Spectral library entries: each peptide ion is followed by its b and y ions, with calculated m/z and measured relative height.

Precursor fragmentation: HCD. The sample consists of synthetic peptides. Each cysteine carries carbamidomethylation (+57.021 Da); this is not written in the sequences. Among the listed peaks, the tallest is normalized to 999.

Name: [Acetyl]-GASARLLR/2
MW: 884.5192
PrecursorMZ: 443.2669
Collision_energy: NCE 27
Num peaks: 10
171.076 190 b2
175.119 999 y1
258.108 150 b3
288.203 160 y2
314.716 70 y5++
393.751 70 y7++
401.287 210 y3
485.247 130 b5
598.331 170 b6
711.415 719 b7

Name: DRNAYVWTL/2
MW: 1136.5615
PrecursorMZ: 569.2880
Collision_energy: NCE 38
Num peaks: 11
132.102 264 y1
233.150 505 y2
272.135 69 b2
386.178 80 b3
419.229 11 y3
453.217 23 b7++
457.215 264 b4
620.279 804 b5
719.347 999 b6
905.426 287 b7
1006.474 23 b8

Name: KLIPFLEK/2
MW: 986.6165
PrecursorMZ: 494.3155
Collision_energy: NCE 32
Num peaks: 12
147.113 120 y1
242.186 90 b2
276.155 100 y2
355.270 160 b3
389.239 140 y3
536.308 80 y4
599.392 60 b5
633.361 999 y5
712.476 40 b6
746.445 440 y6
841.518 30 b7
859.529 220 y7

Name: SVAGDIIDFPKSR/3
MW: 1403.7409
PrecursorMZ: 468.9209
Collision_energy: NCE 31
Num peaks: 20
175.119 60 y1
187.108 619 b2
258.145 80 b3
262.151 40 y2
317.687 70 y5++
375.201 50 y6++
390.246 30 y3
431.743 290 y7++
487.299 509 y4
488.285 310 y8++
545.798 140 y9++
572.306 10 b11++
574.309 350 y10++
609.828 859 y11++
634.367 699 y5
749.394 999 y6
862.478 709 y7
975.562 50 y8
1090.589 10 y9
1147.611 20 y10

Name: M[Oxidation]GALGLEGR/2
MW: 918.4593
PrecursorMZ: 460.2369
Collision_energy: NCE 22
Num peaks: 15
175.119 10 y1
205.064 420 b2
232.140 110 y2
276.101 679 b3
322.690 50 y6++
361.183 230 y3
389.185 200 b4
446.207 50 b5
474.267 120 y4
531.289 999 y5
559.291 40 b6
644.373 939 y6
688.333 20 b7
715.410 180 y7
772.431 170 y8

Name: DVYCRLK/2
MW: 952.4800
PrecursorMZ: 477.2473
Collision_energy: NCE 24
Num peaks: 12
147.113 100 y1
215.103 290 b2
260.197 20 y2
347.652 20 b5++
370.200 819 y5++
378.166 30 b3
416.298 50 y3
419.734 440 y6++
576.329 320 y4
694.298 60 b5
739.392 999 y5
807.382 110 b6

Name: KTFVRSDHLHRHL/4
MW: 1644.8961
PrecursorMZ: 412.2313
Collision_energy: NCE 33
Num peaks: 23
132.102 130 y1
269.161 150 y2
281.664 529 y4++
309.835 40 y7+++
338.206 280 y5++
406.736 310 y6++
417.727 50 b7++
423.902 40 y10+++
425.262 220 y3
459.921 20 b11+++
464.249 80 y7++
472.925 220 y11+++
486.257 120 b8++
505.608 20 b12+++
506.608 999 y12+++
507.765 30 y8++
562.321 609 y4
585.816 10 y9++
635.350 120 y10++
675.405 110 y5
708.884 60 y11++
812.464 10 y6
834.447 10 b7

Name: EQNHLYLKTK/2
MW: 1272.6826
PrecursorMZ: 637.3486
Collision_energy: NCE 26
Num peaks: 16
147.113 480 y1
248.160 999 y2
376.255 270 y3
489.340 250 y4
508.798 300 y8++
509.210 140 b4
564.296 569 b9++
572.827 230 y9++
622.294 519 b5
652.403 669 y5
765.487 509 y6
785.358 230 b6
898.442 280 b7
902.546 280 y7
1016.589 370 y8
1026.537 519 b8

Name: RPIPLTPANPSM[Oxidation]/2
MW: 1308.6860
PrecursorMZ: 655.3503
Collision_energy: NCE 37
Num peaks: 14
166.053 390 y1
253.085 410 y2
254.161 40 b2
350.138 739 y3
367.245 130 b3
464.181 40 y4
529.311 10 b10++
577.382 70 b5
632.271 40 y6
678.430 320 b6
775.482 20 b7
846.520 220 b8
960.562 999 b9
1144.647 60 b11

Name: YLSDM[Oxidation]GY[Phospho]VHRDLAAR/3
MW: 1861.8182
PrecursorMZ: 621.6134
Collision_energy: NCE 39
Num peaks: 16
175.119 909 y1
246.156 140 y2
277.155 440 b2
317.193 240 y3
351.206 110 y6++
364.187 60 b3
419.736 380 y7++
430.277 789 y4
469.270 370 y8++
479.214 120 b4
545.304 290 y5
590.785 150 y9++
619.296 999 y10++
692.813 450 y11++
750.327 110 y12++
793.843 549 y13++

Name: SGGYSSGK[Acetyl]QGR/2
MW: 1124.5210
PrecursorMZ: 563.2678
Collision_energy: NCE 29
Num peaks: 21
145.061 70 b2
175.119 20 y1
202.082 160 b3
232.140 110 y2
337.683 20 y6++
360.199 120 y3
365.146 100 b4
381.199 70 y7++
452.178 70 b5
462.730 70 y8++
491.241 30 y9++
519.752 20 y10++
530.305 60 y4
539.210 10 b6
587.326 350 y5
674.358 549 y6
761.390 999 y7
766.337 20 b8
924.453 70 y8
981.475 70 y9
1038.496 10 y10